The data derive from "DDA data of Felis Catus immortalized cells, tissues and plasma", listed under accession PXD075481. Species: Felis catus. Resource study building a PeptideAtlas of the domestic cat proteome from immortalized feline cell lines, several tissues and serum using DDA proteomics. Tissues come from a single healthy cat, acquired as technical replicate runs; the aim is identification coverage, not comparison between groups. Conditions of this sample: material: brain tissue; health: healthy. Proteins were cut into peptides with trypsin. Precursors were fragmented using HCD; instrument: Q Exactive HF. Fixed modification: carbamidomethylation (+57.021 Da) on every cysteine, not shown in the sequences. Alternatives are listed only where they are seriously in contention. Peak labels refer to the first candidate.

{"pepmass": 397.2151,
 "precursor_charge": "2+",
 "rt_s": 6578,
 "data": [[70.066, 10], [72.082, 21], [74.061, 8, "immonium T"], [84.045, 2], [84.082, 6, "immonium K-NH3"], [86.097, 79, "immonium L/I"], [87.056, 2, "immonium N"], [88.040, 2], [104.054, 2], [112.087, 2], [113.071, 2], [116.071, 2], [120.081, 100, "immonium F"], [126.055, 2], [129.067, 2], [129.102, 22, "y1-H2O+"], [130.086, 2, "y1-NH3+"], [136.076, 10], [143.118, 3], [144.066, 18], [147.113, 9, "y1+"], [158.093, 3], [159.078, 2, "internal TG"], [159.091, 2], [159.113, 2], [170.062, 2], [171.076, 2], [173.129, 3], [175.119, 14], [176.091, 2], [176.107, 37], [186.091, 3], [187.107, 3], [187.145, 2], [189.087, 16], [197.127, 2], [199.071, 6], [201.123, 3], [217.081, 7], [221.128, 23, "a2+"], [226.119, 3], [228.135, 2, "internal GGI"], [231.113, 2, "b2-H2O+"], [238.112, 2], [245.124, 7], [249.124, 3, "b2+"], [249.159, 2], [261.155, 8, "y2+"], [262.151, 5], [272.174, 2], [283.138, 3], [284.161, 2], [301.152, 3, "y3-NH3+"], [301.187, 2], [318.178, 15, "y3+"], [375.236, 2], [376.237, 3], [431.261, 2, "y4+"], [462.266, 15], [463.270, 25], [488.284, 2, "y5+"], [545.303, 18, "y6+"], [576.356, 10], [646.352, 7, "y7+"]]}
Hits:
  FTGGIGNK (confidence 99%)
Mods: none; Precursor error: +3.3 ppm; Bond coverage: 7 of 7; Order taken from the database: none